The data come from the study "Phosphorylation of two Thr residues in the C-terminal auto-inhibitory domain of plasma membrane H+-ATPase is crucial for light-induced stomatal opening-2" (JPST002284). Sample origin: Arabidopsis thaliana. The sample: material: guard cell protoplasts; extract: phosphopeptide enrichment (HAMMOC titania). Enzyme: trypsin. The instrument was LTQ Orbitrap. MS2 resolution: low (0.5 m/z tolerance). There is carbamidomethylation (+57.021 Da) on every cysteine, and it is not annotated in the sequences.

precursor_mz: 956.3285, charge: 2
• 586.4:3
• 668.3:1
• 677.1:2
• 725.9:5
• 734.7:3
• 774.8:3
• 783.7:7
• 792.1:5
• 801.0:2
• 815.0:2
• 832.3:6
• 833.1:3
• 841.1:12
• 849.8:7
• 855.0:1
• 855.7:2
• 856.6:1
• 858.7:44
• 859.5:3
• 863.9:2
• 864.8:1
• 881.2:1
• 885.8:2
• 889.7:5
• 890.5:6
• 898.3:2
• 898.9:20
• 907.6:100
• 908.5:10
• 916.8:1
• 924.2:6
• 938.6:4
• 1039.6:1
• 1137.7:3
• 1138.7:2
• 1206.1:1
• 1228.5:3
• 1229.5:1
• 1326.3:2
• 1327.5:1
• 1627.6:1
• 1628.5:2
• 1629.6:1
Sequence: GKVGEDIRS[+79.9663]DS[+79.9663]EDDDD
Confidence: 0.99
Other candidates: none close
Modifications: phosphorylation on S9 and phosphorylation on S11; Chemical formula: C67H108N20O41P2; Monoisotopic mass: 1910.6456 Da; Precursor error: -1.7 ppm; Share of listed intensity explained: 51%; Backbone bonds with an ion: 5 of 15; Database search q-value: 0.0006; Neutral mass: 1910.642 Da; Stretches of unproven order: G1-K2, V3-D6, I7-R8, S11-D16
Ion assignments:
• 586.4:3 b6
• 668.3:1 unknown
• 677.1:2 unknown
• 725.9:5 b13-H3PO4++
• 734.7:3 unknown
• 774.8:3 unknown
• 783.7:7 b14-H3PO4++
• 792.1:5 unknown
• 801.0:2 unknown
• 815.0:2 unknown
• 832.3:6 unknown
• 833.1:3 unknown
• 841.1:12 b15-H3PO4++
• 849.8:7 unknown
• 855.0:1 unknown
• 855.7:2 b8
• 856.6:1 b8 isotope
• 858.7:44 unknown
• 859.5:3 unknown
• 863.9:2 y14++
• 864.8:1 unknown
• 881.2:1 unknown
• 885.8:2 unknown
• 889.7:5 unknown
• 890.5:6 y7
• 898.3:2 unknown
• 898.9:20 unknown
• 907.6:100 precursor-H3PO4++
• 908.5:10 unknown
• 916.8:1 unknown
• 924.2:6 unknown
• 938.6:4 unknown
• 1039.6:1 unknown
• 1137.7:3 b10
• 1138.7:2 b10 isotope
• 1206.1:1 unknown
• 1228.5:3 y10-H3PO4
• 1229.5:1 y10-H3PO4 isotope
• 1326.3:2 unknown
• 1327.5:1 unknown
• 1627.6:1 unknown
• 1628.5:2 unknown
• 1629.6:1 unknown